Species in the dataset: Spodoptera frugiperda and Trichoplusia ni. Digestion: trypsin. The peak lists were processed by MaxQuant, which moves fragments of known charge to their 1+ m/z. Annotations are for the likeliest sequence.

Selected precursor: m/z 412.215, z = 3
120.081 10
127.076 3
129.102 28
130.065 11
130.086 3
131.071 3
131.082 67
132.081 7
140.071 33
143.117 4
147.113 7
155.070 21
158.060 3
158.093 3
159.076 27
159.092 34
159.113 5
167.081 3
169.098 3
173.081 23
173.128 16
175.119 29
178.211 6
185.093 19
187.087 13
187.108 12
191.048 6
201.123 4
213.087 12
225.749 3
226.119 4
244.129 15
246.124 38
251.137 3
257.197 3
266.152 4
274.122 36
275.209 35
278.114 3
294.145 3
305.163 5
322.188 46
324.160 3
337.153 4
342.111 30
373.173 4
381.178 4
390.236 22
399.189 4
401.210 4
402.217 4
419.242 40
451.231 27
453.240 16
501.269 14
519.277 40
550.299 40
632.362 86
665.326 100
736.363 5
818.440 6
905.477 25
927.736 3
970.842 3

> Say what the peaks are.
147.11 y1+, 275.21 y2+, 390.24 y3+, 519.28 y4+, 632.36 y5+, 818.44 y6+, 905.48 y7+, 453.24 y7++, 129.10 y1-H2O+, 130.09 y1-NH3+, 257.20 y2-H2O+, 187.11 y3-NH3++, 501.27 y4-H2O+, 251.14 y4-H2O++, 401.21 y6-NH3++, 213.09 b2-H2O+, 399.19 b4-H2O+, 373.17 EDK internal, 159.09 imm W

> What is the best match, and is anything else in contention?
ETVSWIEDKK, probability 0.99

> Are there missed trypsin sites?
Yes: after K9 (1 in all).